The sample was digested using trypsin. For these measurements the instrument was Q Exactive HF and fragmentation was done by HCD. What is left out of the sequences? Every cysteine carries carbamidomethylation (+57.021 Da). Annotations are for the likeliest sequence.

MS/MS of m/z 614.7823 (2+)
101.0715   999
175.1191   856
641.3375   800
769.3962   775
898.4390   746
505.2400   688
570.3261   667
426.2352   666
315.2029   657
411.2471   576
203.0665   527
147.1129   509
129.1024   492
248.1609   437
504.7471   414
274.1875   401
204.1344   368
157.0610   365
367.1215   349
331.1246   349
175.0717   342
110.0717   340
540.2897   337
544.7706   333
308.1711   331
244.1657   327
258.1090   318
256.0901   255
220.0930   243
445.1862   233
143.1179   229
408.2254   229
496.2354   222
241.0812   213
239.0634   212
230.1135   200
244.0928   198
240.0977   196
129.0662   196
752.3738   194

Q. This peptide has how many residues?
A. It has 10 residues.

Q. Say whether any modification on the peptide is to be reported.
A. No.

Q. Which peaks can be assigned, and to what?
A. 175.1191 = y1 +R, 274.1875 = y2 +V, 411.2471 = y3 +H, 540.2897 = y4 +E, 641.3375 = y5 +T, 769.3962 = y6 +Q, 898.4390 = y7 +E, 203.0665 = b2 +SD, 331.1246 = b3 +Q, 752.3738 = y6-NH3, 504.7471 = y8-H2O++, 505.2400 = y8-NH3++, 175.0717 = a2, 230.1135 = int. QT, 240.0977 = int. QE-H2O, 244.0928 = int. DQ, 258.1090 = int. QE, 101.0715 = Q immonium, 110.0717 = H immonium

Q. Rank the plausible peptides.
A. SDQEQTEHVR (very strong, 99%)

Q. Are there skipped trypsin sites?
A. Missed cleavages: none.

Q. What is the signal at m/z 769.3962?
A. m/z 769.3962 is assigned as y6, that is, the last 6 residues (QTEHVR), charge 1+.

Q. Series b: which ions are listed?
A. b2 and b3.